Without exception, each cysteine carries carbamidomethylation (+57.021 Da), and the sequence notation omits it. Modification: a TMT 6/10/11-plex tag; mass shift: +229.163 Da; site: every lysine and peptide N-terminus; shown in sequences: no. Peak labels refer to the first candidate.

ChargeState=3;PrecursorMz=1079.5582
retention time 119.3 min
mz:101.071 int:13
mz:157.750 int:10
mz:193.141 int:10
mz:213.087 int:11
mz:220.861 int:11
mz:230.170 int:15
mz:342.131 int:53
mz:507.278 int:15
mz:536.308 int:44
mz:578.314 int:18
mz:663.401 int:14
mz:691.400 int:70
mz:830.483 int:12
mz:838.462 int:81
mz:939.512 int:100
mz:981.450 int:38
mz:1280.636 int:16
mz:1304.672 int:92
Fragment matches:
536.308  y2
981.450  y6
1304.672  y9
507.278  b2
578.314  b3
691.400  b4
838.462  b5
939.512  b6
1280.636  b9
663.401  a4
213.087  internal PD
342.131  internal PDE
101.071  Imm-Q
230.170  whole tag
Best candidate: YNALFTPDELQQVALPLLSNEDCK (prob. 0.90)
Modifications: only the fixed ones
Calculated monoisotopic mass: 3235.6841 Da
Precursor error: -9.7 ppm
Explained intensity: 93%
Bond coverage: 9 of 23
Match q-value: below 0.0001
From protein: chymotrypsin (ctrb.3, Q561U4)
Species: Danio rerio
Measured neutral mass: 3235.653 Da
Residues whose order the peaks leave open: Y1-N2, P7-E9, L10-L15, P16-L18, S19-D22, C23-K24

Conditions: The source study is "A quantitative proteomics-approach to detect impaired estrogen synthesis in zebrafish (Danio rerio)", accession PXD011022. Sample: Danio rerio. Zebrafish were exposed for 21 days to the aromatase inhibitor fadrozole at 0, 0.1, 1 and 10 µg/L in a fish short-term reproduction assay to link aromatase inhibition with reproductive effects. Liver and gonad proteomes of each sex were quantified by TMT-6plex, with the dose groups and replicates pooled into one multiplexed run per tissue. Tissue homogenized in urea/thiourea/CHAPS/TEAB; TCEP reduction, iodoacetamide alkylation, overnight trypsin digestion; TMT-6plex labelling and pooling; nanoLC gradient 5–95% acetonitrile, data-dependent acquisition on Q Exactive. Protease: trypsin. Instrument for these spectra: Q Exactive.